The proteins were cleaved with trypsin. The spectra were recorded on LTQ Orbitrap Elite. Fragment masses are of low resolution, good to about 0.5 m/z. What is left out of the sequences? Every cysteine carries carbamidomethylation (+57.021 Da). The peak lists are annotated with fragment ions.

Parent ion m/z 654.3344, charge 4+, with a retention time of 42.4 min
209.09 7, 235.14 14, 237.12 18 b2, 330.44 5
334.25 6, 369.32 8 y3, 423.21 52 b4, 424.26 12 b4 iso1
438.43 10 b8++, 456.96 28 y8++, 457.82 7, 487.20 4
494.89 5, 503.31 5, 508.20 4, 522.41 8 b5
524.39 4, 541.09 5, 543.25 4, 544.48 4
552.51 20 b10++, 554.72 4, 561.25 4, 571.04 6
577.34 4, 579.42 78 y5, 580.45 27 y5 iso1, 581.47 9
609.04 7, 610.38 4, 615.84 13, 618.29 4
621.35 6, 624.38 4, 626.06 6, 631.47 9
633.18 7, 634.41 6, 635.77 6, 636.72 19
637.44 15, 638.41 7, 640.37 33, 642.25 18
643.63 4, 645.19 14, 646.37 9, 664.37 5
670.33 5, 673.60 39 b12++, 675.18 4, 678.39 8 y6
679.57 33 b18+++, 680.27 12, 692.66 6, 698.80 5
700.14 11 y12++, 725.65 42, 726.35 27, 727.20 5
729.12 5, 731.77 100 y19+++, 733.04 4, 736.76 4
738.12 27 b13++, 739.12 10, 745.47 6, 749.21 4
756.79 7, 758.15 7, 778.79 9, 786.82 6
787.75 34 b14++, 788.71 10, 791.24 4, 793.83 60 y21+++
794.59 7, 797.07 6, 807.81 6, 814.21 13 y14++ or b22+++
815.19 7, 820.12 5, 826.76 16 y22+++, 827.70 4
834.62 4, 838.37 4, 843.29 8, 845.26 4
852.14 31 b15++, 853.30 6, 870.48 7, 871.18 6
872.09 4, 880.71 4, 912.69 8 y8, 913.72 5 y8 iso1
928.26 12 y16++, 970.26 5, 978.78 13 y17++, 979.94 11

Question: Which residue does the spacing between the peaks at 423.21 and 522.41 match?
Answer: Between the peaks lies a gap of 99.20, matching valine (V), for which the residue mass is 99.07.

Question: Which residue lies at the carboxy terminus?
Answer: That is arginine (R).

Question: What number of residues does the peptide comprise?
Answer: The peptide has 23 residues.

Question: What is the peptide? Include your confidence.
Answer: HVADVHTDIDLEEVEPHVPLPPR
Certainty: 99%

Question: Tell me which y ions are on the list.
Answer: y3, y5, y6, y8, y12, y16, y17, y19, y21 and y22.

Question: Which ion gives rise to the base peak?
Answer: m/z 731.77 is due to y19+++, that is, the last 19 residues (VHTDIDLEEVEPHVPLPPR), charge 3+.

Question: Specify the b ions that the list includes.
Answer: b2, b4, b5, b8, b10, b12, b13, b14, b15 and b18.